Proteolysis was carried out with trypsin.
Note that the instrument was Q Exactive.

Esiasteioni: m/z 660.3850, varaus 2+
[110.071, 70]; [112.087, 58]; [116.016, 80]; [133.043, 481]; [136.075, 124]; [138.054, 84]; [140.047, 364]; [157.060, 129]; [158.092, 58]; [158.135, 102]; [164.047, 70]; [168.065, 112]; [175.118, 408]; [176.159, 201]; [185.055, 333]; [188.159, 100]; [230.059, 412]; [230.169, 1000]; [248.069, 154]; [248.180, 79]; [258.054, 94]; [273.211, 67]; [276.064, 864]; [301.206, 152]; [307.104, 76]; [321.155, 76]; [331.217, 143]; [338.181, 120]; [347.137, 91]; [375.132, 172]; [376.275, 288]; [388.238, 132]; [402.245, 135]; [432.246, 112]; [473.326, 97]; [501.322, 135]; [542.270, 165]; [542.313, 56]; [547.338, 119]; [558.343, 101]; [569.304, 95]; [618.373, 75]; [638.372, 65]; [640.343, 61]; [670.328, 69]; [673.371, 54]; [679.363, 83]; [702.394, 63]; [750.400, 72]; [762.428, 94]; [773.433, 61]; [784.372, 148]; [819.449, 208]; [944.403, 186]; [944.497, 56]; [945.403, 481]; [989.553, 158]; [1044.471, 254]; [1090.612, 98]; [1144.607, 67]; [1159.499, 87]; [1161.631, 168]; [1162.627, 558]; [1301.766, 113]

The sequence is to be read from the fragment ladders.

From precursor m/z 660.3850 and charge 2+, the neutral mass comes to 1318.755 Da.

y series, read from the C-terminus, beginning at water plus a proton (19.018):
y1 376.275: +357.257 = K(+229.16)
y3 547.338: +171.063 = a mass that would fit G + N
y4 618.373: +71.035 = A
y6 762.428: +144.055 = a mass that would fit G + S
y7 819.449: +57.021 = G
y9 989.553: +170.104 = a mass that would fit A + V, or G + L/I
Remainder from the last y ion to MH+: 330.21 = T with the terminal +229.16

The b series goes from the N-terminus, and its starting value is a proton (1.007):
b1 331.217: +330.210 = T with the terminal +229.16
b2 388.238: +57.021 = G
b3 501.322: +113.084 = L/I
b4 558.343: +57.021 = G
b6 702.394: +144.051 = a mass that would fit G + S
b7 773.433: +71.039 = A
b9 944.497: +171.064 = a mass that would fit G + N
Spacing between the final b ion and MH+ minus water: 357.26 = K(+229.16)

These steps get as far as [TMT6plex]-TGLG(144.051 Da)A(171.064 Da)K[TMT6plex], leaving the gaps open. Mass does not tell L from I, so L stands for either.

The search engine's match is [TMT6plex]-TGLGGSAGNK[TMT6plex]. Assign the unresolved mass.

GS accounts for the 144.051 gap (calc. 144.053).
GN accounts for the 171.064 gap (calc. 171.064).
Whole peptide: calculated 1318.761 Da, measured 1318.755.

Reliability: almost certain, 99%
Ions assigned:
- 376.275: y1
- 547.338: y3
- 618.373: y4
- 762.428: y6
- 819.449: y7
- 989.553: y9
- 331.217: b1
- 388.238: b2
- 501.322: b3
- 558.343: b4
- 702.394: b6
- 773.433: b7
- 944.497: b9
- 473.326: a3
- 230.169: tag ion